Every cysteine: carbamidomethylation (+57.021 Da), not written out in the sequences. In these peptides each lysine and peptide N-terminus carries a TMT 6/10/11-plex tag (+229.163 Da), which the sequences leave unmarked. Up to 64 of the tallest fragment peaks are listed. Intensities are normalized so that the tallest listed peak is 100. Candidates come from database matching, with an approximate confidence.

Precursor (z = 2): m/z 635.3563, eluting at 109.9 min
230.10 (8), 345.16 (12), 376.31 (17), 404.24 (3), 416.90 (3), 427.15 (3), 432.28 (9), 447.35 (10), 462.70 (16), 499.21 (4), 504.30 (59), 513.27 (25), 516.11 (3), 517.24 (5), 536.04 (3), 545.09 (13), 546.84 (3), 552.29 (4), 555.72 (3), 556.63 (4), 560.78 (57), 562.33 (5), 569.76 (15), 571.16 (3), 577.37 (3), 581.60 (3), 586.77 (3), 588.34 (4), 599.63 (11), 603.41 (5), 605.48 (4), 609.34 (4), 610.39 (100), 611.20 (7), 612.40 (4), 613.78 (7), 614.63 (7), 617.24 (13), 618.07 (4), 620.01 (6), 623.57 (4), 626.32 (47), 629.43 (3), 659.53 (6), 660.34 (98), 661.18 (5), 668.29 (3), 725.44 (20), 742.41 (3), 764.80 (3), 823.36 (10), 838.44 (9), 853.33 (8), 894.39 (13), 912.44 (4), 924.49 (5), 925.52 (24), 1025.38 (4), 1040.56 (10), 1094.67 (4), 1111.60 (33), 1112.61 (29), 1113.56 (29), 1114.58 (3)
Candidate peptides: {"DSLDYAK": 0.99}
Modified residues: only the fixed ones | Molecular formula: C51[13C]8H94N10[15N]2O18 | Calculated mass: 1268.7018 Da | Mass error: -3.0 ppm | Intensity explained: 46% | Termini: one end was not made by the enzyme | Order taken from the database: none
Annotation: 345.16 -> b1; 376.31 -> y1; 404.24 -> a2; 432.28 -> b2; 447.35 -> y2; 517.24 -> a3; 610.39 -> y3; 611.20 -> y3 M+1; 626.32 -> precursor-H2O++; 660.34 -> b4; 661.18 -> b4 M+1; 725.44 -> y4; 823.36 -> b5; 838.44 -> y5; 894.39 -> b6; 925.52 -> y6

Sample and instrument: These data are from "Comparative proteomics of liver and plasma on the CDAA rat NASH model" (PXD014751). Sample: Rattus norvegicus. Experimental condition: strain: Han Wistar (RjHan:WI); time: 12 weeks on diet; diet: CDAA and CSAA animals mixed in one TMT plex. Proteins were proteolysed with trypsin. MS instrument: Orbitrap Fusion Lumos | fragmentation: CID. Fragment masses are of low resolution, good to about 0.5 m/z.